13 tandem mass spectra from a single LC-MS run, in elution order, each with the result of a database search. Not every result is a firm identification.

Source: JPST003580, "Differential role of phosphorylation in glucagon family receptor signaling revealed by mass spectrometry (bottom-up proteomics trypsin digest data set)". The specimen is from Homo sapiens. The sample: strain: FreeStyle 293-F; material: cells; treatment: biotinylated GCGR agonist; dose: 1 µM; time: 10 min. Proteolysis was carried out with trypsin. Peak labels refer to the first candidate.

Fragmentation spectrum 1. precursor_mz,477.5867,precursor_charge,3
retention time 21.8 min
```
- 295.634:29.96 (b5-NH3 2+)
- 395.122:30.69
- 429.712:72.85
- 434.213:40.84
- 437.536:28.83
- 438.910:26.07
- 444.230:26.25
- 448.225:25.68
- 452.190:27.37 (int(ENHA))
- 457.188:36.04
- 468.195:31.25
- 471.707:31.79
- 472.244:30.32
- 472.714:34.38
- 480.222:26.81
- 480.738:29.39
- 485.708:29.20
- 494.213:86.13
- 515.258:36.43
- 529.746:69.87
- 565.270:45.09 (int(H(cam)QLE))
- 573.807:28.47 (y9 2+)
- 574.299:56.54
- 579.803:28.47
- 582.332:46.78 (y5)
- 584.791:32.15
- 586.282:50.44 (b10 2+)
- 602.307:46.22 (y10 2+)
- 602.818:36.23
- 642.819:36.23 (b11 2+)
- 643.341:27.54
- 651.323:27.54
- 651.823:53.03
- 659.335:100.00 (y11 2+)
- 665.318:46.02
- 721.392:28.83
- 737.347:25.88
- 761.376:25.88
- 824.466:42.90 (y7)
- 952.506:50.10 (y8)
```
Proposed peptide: LNGH(cam)QLENHALK, 85%
Bond coverage: 8 of 11
Residues the ladder does not order: L6-E7, N8-A10

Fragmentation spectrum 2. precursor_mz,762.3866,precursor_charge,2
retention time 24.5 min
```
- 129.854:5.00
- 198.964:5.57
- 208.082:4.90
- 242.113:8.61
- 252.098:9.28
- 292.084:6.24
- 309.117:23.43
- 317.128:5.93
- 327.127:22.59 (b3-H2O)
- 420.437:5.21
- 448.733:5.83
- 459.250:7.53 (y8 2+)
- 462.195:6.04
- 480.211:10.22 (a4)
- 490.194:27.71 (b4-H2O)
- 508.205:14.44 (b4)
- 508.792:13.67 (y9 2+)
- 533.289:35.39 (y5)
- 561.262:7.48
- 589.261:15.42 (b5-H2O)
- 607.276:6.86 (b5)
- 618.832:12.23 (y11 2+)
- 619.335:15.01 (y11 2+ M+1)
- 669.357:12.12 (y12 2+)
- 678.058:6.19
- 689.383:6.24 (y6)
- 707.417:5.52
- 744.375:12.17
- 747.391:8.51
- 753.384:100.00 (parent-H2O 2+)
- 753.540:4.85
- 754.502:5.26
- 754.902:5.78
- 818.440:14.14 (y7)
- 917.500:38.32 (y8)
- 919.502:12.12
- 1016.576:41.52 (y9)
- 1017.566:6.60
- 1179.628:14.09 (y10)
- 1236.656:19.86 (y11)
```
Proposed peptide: (cam)-ETGYVVERPSTTK, 75% or E(cam)TGYVVERPSTTK, 15%
Localization is not certain.

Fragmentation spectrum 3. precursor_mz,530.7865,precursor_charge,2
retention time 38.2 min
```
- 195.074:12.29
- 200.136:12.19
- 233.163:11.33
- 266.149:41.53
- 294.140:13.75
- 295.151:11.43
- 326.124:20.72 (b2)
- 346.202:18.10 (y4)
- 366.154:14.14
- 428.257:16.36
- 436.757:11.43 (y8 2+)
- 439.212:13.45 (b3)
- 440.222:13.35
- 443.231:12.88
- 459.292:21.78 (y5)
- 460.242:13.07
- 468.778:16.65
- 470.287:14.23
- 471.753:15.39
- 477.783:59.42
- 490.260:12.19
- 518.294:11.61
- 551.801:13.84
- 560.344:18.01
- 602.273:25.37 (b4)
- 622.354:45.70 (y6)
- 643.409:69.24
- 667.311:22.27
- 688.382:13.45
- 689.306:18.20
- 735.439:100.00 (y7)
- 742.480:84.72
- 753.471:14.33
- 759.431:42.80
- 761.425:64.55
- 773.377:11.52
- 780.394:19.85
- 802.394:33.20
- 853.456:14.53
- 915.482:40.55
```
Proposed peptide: (cam)-MHLYLGAAK, 45% or M(cam)HLYLGAAK, 20% or MH(cam)LYLGAAK, 5%
Localization is not certain.

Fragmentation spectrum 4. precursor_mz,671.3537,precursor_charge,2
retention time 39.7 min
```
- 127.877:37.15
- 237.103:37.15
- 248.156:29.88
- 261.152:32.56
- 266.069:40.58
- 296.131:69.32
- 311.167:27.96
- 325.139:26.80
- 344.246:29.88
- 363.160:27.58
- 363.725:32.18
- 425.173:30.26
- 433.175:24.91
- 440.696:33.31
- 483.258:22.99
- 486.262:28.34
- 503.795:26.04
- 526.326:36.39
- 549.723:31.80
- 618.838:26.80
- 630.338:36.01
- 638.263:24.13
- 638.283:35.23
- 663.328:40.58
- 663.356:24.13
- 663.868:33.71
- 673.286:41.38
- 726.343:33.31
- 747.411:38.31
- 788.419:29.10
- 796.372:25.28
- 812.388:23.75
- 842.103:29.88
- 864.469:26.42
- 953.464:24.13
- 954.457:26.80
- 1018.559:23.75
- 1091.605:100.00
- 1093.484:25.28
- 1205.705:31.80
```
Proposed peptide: unidentified

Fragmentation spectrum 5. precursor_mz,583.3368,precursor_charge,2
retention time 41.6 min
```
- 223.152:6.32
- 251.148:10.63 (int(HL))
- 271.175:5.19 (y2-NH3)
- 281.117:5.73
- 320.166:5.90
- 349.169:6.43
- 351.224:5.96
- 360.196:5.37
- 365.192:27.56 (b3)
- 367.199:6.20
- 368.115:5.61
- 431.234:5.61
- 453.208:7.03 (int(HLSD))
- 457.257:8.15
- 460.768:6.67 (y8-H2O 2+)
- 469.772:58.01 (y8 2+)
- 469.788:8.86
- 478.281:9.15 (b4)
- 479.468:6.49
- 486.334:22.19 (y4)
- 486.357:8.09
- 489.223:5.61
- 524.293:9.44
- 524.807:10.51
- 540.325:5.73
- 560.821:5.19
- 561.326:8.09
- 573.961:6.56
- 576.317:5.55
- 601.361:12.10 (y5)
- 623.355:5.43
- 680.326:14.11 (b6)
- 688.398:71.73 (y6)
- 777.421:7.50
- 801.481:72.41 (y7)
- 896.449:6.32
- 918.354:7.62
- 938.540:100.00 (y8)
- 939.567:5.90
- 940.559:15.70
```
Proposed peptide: (cam)-AVHLSDVVLR, 70%

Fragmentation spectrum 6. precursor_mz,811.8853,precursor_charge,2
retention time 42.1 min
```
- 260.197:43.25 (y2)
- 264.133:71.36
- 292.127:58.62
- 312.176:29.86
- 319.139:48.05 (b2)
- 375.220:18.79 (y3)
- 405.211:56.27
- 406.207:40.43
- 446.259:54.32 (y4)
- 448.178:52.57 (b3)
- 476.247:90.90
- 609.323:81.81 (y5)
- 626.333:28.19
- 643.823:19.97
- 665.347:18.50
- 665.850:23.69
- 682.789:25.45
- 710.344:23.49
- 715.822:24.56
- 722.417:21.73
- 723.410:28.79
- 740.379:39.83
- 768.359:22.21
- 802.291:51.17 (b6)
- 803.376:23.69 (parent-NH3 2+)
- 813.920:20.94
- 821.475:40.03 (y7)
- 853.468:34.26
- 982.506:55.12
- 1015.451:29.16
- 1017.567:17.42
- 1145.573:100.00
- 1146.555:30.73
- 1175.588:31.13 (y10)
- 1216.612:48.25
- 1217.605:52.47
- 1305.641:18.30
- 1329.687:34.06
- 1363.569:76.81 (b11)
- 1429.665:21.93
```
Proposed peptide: (cam)-FNEC(cam)GHVLYADIK, 75%

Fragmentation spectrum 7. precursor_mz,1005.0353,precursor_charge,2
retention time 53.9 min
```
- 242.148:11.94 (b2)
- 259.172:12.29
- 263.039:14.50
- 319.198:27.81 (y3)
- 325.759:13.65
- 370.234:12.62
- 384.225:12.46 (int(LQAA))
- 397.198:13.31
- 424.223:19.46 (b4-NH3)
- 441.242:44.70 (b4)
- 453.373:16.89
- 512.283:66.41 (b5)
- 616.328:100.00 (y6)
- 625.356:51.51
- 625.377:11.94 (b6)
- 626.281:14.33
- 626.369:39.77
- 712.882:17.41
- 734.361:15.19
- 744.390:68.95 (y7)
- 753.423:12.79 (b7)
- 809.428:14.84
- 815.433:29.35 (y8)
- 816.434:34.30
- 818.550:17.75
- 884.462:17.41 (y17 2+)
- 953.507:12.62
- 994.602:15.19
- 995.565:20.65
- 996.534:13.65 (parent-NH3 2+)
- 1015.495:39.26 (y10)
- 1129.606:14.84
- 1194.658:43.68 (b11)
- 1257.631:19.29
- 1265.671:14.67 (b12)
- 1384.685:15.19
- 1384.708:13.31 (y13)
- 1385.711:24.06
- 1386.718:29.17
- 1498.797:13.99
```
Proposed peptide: (cam)-ALQAAIQQLAEAQPEATAK, 75%

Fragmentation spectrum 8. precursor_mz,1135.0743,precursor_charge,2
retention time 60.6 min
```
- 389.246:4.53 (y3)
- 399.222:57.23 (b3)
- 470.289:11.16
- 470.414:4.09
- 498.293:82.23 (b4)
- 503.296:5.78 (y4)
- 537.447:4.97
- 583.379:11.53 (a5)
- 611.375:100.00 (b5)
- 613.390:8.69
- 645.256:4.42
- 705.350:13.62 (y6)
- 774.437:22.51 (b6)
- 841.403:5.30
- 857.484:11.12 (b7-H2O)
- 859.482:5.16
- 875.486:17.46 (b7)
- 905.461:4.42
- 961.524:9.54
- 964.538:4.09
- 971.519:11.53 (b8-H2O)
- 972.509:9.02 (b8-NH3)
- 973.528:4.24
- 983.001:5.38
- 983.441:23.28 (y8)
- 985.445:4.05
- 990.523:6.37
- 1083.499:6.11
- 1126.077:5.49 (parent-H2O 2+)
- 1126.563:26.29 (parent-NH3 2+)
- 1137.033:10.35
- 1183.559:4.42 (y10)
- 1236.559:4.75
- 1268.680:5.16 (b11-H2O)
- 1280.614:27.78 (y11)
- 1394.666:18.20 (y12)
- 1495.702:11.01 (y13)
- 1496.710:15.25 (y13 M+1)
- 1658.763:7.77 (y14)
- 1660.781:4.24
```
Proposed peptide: (cam)-IIDVIYTNPTVDYSDNLTR, 75%

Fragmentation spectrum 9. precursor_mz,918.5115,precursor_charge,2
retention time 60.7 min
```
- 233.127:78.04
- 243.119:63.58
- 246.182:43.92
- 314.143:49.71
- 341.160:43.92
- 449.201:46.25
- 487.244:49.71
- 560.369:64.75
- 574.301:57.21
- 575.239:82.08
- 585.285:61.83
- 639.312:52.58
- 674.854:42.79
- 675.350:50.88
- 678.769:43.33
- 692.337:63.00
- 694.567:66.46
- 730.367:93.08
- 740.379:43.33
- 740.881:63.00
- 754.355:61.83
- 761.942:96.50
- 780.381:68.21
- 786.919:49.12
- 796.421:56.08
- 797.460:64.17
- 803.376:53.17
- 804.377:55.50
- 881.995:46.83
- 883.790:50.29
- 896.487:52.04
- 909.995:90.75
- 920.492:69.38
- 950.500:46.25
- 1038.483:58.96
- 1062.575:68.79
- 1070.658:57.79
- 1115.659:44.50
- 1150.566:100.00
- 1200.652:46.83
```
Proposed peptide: none found

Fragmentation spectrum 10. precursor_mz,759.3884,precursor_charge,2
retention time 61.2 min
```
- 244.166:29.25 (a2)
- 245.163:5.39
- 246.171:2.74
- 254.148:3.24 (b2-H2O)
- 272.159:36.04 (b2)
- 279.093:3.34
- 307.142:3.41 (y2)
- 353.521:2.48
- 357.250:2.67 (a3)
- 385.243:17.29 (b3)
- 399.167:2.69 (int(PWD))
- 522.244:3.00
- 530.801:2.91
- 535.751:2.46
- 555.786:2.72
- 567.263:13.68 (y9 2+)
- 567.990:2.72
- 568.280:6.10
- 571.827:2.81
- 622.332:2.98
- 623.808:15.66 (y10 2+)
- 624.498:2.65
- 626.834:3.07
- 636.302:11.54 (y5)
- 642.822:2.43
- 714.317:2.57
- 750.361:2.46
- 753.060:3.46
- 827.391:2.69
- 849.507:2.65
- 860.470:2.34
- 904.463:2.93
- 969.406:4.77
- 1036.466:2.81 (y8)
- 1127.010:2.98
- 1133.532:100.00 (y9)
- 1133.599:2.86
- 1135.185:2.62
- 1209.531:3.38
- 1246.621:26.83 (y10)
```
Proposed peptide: (cam)-TIIPWDVDTIC(cam)K, 35%

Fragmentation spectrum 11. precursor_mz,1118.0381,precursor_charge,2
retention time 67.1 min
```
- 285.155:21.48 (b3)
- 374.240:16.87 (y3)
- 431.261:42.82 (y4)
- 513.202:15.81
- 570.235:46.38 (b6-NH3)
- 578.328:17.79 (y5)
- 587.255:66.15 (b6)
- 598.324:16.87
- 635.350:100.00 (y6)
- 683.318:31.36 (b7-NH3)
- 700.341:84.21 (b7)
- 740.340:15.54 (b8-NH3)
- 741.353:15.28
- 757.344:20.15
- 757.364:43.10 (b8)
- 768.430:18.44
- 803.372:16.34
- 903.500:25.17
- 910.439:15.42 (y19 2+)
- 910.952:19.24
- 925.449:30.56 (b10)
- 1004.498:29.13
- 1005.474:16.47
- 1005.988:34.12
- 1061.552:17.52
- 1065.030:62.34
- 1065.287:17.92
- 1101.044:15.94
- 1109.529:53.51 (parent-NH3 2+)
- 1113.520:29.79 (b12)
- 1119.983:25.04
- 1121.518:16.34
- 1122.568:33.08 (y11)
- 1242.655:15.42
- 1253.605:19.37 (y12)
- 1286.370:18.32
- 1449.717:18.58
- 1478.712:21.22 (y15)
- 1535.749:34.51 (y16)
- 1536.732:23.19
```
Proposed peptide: (cam)-GIGMGNIGPAGMGMEGIGFGINK, 45%

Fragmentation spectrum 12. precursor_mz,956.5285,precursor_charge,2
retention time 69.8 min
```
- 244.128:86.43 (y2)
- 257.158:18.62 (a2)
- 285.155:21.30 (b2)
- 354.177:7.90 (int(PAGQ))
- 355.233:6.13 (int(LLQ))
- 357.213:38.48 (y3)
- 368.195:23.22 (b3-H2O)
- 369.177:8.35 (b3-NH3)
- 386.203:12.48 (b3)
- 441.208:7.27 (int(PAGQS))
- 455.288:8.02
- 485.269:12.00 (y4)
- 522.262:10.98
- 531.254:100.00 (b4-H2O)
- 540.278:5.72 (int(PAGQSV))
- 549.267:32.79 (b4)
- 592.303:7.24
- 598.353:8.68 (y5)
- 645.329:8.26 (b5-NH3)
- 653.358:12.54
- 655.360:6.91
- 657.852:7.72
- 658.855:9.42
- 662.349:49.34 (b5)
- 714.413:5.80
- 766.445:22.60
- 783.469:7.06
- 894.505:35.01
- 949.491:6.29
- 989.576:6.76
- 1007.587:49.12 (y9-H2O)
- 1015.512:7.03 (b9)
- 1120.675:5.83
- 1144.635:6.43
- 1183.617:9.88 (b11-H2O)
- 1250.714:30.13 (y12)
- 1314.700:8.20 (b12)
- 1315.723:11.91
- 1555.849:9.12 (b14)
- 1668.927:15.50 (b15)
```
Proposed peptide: (cam)-NITYLPAGQSVLLQLPQ, 70%

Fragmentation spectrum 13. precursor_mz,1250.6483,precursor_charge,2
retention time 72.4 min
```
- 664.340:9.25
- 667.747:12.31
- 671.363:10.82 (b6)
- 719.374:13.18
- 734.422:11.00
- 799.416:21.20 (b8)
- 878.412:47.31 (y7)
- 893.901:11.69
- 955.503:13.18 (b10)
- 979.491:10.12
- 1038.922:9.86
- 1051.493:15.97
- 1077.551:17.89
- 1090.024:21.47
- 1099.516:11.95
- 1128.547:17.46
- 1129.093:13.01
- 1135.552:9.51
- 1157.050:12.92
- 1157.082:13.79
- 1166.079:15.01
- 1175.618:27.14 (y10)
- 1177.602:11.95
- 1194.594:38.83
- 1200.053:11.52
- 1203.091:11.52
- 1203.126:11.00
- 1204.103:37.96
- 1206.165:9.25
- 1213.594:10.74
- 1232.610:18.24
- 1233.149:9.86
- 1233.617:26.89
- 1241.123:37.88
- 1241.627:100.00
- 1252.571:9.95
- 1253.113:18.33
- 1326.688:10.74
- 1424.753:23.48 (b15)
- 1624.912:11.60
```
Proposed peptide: (cam)-GLLC(cam)GLGAGVAEAVVVVC(cam)PMETIK, 25%